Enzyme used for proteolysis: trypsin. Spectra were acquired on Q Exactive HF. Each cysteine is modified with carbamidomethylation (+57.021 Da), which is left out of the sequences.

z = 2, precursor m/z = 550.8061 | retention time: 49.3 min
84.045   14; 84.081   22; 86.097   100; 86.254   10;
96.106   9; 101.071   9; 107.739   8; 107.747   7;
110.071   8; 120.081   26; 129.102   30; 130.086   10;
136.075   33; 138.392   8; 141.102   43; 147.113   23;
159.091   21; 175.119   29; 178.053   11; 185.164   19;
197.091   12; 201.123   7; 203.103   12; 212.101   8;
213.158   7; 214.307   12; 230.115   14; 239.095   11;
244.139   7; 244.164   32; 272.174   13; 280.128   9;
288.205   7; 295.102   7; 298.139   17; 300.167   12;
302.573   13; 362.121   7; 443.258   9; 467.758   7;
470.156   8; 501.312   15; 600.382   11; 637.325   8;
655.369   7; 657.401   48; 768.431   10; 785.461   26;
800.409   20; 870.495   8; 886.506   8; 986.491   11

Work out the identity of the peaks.
175.119: y1 +R
288.205: y2 +L
501.312: y4 +NV
600.382: y5 +V
657.401: y6 +G
785.461: y7 +Q
886.506: y8 +T
768.431: y7-17
197.091: b2-18
298.139: b3-18
84.045: imm. Q-17
86.097: imm. L/I
101.071: imm. Q

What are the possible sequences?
{"[Acetyl]-ATTQGVNVLR": 0.99}

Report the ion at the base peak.
mz=86.097; ion=imm. L/I; description=the immonium ion of leucine or isoleucine

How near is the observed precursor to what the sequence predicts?
Referenced to the computed m/z of 550.8066, the error is -0.8 ppm.